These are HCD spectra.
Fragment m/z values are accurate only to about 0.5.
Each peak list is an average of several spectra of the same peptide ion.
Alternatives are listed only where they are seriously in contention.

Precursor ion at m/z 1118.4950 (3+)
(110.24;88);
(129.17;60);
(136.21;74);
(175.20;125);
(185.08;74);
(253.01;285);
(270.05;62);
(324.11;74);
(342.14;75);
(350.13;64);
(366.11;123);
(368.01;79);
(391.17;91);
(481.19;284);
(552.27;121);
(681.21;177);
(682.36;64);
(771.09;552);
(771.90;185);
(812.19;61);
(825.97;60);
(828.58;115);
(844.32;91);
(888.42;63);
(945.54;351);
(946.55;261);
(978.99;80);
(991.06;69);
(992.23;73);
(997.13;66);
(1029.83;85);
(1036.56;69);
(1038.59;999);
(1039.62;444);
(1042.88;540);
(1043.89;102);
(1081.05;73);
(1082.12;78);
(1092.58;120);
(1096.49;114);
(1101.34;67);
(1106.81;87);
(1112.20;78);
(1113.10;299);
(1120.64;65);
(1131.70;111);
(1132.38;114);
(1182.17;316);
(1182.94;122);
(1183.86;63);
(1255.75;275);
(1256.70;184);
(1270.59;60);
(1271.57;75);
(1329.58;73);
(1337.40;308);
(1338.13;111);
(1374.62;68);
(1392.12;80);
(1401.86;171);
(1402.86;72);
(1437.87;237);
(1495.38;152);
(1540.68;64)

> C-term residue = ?
That is arginine (R).

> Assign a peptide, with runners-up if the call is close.
LDHDAEYFTADWPHDNRPC[+57.0215]SFSVYAPSR [0.99]

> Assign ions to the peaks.
ion	m/z
immonium H	110.24
immonium Y	136.21
y1	175.20
y3-NH3	342.14
b3	366.11
b4	481.19
b5	552.27
b6	681.21
b6 M+1	682.36
y13(2+)	771.09
y14(2+)	828.58
b7	844.32
y16(2+)	945.54
y25(3+)	997.13
y17-H2O(2+) or y17-NH3(2+)	1029.83
y17(2+)	1038.59
b17(2+) or y26(3+)	1042.88
y27(3+)	1081.05
b18-H2O(2+)	1082.12
b9	1092.58
y18(2+)	1096.49
y19(2+)	1131.70
y20(2+)	1182.17
y21(2+)	1255.75
y11	1270.59
y22(2+)	1337.40
y23(2+)	1401.86
y13	1540.68

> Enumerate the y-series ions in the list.
y1, y11, y13, y14, y16, y17, y18, y19, y20, y21, y22, y23, y25 and y27.